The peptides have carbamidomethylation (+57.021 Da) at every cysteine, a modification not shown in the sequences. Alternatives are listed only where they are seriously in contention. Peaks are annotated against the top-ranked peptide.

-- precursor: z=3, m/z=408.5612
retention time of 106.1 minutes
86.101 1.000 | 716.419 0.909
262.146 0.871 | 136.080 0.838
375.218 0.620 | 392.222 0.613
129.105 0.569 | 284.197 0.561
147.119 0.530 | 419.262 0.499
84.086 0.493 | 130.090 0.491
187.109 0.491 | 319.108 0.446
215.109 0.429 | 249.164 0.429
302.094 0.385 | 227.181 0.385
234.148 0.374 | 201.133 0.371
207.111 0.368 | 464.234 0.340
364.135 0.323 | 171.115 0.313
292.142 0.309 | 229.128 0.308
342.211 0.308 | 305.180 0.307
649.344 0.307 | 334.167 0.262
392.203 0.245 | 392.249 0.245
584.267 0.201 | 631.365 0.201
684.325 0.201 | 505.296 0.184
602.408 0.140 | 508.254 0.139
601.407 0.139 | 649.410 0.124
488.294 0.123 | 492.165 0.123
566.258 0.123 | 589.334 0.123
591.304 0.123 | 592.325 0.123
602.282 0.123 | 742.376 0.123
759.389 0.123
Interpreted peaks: 171.115 (b2+); 234.148 (y2+); 284.197 (b3+); 305.180 (y3+); 392.222 (y4+); 505.296 (y5+); 592.325 (y6+); 649.344 (y7+); 759.389 (y8-H2O+)
Peptide call: IGLYQGSLSASK - 99%
Mods: none; Theoretical neutral mass: 1222.6558 Da; Mass error: +4.9 ppm; Explained intensity: 17%; Backbone bonds with an ion: 8 of 11; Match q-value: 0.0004; Measured neutral mass: 1222.662 Da; Order taken from the database: I1-G2, Y4-Q5, S11-K12

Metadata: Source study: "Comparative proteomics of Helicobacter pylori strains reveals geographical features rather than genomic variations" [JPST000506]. Conditions of this sample: organism: Helicobacter pylori. Proteins were proteolysed with trypsin.